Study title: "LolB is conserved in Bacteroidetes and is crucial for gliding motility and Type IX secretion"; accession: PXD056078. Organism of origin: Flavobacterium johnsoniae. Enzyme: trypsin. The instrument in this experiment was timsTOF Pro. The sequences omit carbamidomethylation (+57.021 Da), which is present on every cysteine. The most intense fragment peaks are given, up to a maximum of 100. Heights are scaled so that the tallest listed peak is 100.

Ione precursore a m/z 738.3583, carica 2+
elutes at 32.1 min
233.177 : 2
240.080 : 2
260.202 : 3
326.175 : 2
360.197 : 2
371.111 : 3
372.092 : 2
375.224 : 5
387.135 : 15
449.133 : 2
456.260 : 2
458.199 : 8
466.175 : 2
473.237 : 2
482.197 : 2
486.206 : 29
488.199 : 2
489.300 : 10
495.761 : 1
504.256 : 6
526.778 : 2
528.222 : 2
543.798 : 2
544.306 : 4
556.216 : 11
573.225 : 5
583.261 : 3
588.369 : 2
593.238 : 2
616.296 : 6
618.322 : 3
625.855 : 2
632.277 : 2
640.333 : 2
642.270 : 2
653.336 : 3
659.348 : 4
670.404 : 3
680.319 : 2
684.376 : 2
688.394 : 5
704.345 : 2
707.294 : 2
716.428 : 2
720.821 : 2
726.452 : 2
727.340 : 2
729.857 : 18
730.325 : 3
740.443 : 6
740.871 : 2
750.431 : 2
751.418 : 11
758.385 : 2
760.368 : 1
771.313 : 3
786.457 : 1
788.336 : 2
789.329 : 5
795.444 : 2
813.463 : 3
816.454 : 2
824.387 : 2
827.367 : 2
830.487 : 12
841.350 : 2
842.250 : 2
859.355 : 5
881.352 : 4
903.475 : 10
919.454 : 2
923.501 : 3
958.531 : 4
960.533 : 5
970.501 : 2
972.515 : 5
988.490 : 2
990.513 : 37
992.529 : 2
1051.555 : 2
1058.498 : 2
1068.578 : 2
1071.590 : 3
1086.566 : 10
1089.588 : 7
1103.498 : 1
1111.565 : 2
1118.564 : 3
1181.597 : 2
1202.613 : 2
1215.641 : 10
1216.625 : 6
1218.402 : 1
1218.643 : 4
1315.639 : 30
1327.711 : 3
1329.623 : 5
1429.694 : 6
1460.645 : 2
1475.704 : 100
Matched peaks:
260.202 y2
375.224 y3
688.394 y6
816.454 y7
903.475 y8
990.513 y9
495.761 y9++
1089.588 y10
1218.643 y11
387.135 b3
486.206 b4
573.225 b5
788.336 b7
859.355 b8
1329.623 b12
972.515 y9-H2O
1071.590 y10-H2O
240.080 b2-H2O
642.270 b6-H2O
771.313 b7-NH3
841.350 b8-H2O
729.857 parent-NH3++
326.175 PEV internal
Proposed peptides:
#1 CPEVSSQALEDLK, probability 99%
Monoisotopic mass: 1474.6974 Da | Precursor mass error: +3.2 ppm | Cleavages seen: 10 of 12 | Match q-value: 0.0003 | From protein: Thrombospondin type 3 repeat-containing protein (SAMN05444388_109118, A0A1M5S404) | Residues: 355-367 | Organism: Flavobacterium johnsoniae | Measured neutral mass: 1474.702 Da | Cleavage: one end was not made by the enzyme